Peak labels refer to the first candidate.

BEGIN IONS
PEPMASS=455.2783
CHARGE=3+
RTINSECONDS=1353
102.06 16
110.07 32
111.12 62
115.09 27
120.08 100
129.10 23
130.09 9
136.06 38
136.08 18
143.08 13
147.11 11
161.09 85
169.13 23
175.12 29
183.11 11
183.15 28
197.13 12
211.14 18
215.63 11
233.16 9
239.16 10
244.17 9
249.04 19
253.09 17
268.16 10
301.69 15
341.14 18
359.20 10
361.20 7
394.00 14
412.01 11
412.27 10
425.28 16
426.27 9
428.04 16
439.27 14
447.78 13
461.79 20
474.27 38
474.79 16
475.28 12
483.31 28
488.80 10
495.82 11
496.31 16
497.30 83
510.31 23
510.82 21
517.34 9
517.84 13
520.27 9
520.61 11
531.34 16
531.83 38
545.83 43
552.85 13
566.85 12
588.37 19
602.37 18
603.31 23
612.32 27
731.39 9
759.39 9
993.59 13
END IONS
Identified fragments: 161.09: y2; 426.27: b7++; 461.79: b8++; 993.59: b9; 497.30: b9++; 545.83: b10++; 602.37: b11++; 143.08: y2-H2O; 268.16: internal PVA
Top candidate: LRWKPVAAAPLAA
Assignment confidence: 0.65
Neutral mass: 1362.813 Da

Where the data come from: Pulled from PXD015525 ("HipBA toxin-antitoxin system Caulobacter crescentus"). The biological material was derived from Caulobacter vibrioides NA1000. The sample: strain: NA1000; material: cells; genotype: wild type; time: exponential phase; medium: PYE; extract: SCX fraction, IMAC phosphopeptide enrichment. Proteins were cut into peptides with trypsin. Acquisition details: instrument Q Exactive, fragmentation HCD.